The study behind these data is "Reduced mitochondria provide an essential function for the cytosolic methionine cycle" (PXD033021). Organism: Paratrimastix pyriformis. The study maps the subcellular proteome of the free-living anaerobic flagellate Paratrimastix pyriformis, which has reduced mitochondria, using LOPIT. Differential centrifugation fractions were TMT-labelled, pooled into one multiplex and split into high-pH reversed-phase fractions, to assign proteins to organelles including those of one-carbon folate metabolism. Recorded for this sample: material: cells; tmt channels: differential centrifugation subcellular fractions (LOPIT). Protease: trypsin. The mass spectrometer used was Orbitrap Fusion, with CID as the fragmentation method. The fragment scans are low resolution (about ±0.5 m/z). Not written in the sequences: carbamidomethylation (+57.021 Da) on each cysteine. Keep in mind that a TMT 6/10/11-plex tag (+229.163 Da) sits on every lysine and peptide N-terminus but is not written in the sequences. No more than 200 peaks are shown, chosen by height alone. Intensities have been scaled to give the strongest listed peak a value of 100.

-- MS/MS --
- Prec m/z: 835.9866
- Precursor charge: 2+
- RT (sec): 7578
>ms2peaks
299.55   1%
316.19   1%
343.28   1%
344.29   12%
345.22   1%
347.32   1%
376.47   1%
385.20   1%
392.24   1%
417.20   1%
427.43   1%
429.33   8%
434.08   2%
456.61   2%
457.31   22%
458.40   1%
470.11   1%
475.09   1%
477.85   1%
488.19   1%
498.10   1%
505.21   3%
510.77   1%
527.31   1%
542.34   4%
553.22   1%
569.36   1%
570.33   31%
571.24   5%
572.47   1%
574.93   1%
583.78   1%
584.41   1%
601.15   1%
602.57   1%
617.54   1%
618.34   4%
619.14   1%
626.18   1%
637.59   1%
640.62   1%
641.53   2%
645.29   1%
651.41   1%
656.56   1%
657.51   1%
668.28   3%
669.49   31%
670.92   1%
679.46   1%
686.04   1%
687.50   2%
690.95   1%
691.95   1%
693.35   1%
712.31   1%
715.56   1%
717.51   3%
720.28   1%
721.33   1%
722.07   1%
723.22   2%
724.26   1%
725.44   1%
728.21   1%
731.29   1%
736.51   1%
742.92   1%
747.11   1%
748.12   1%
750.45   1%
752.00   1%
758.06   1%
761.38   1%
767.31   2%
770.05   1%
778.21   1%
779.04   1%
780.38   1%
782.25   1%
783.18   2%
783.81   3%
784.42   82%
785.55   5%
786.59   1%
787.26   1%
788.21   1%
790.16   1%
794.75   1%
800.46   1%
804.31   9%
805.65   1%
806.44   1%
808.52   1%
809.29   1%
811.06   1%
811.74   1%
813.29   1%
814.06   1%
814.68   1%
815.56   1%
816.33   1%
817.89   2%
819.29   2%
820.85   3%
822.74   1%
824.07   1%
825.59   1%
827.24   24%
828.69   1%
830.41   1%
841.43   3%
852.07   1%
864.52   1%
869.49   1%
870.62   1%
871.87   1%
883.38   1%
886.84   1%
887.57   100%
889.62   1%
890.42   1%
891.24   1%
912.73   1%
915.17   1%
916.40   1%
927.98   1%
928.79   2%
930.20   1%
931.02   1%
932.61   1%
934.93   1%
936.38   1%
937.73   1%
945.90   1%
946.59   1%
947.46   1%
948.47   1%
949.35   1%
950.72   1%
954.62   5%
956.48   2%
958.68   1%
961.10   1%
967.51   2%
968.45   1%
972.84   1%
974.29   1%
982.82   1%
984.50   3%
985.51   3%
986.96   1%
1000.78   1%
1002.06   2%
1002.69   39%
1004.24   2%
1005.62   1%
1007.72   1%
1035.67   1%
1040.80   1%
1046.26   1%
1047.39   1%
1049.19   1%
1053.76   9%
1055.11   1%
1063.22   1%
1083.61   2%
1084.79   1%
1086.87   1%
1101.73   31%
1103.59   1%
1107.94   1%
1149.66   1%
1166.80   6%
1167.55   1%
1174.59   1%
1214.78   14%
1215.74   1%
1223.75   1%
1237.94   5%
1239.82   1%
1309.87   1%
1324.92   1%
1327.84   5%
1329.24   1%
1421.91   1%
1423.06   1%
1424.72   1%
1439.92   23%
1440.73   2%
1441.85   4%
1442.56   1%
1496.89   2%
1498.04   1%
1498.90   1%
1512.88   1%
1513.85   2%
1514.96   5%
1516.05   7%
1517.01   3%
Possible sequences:
* NLIVN[Deamidated]GLVLASDGR: 0.99
PTMs: deamidation on N5
Elemental formula: C70[13C]4H128N19[15N]O23
Calculated mass: 1669.9566 Da
Share of listed intensity explained: 71%
Backbone bonds with an ion: 11 of 13
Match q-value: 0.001
Source protein: isoleucine--tRNA ligase (PAPYR_809, A0ABQ8UWE3)
Species: Paratrimastix pyriformis
Precursor neutral mass: 1669.959 Da
Ions assigned: 887.57 y9+; 784.42 b5+; 1002.69 y10+; 1101.73 y11+; 669.49 b4+; 570.33 b3+; 827.24 parent-H2O++; 1439.92 b12+; 457.31 b2+; 1214.78 y12+; 344.29 b1+; 1053.76 b8+; 429.33 a2+; 1166.80 b9+; 785.55 b5+ iso1; 1327.84 y13+; 1237.94 b10+; 571.24 b3+ iso1; 954.62 b7+; 618.34 y6+; 985.51 y10-NH3+; 505.21 y5+; 984.50 y10-H2O+; 717.51 y7+; 841.43 b6+; 1440.73 b12+ iso1; 1215.74 y12+ iso1; 458.40 b2+ iso1